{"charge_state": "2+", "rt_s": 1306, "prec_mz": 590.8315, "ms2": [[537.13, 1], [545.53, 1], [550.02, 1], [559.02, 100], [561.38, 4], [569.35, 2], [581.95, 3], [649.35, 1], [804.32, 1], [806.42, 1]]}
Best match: (tmt)-M(ox)SAATVLSR
Reliability: 90%
Calculated monoisotopic mass: 1179.6484 Da | Explained intensity: 3% | Cleavages seen: 0 of 8 | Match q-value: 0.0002 | Protein match: Transcriptional repressor p66-alpha (GATAD2A, Q86YP4) | Residues: 404-412 | Observed mass: 1179.648 Da
Ions assigned:
parent-H2O++ 581.95

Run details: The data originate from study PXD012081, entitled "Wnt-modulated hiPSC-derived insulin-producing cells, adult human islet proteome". Sample from Homo sapiens. Experimental condition: run type: fraction series; material: hiPSC-derived pancreatic endocrine cells and adult pancreatic islets (mixed in TMT pool); extract: basic pH reversed-phase peptide fraction. Enzyme used for proteolysis: trypsin. Instrument used: Orbitrap Fusion. Fragmentation used: CID. Fragment m/z values are accurate only to about 0.5.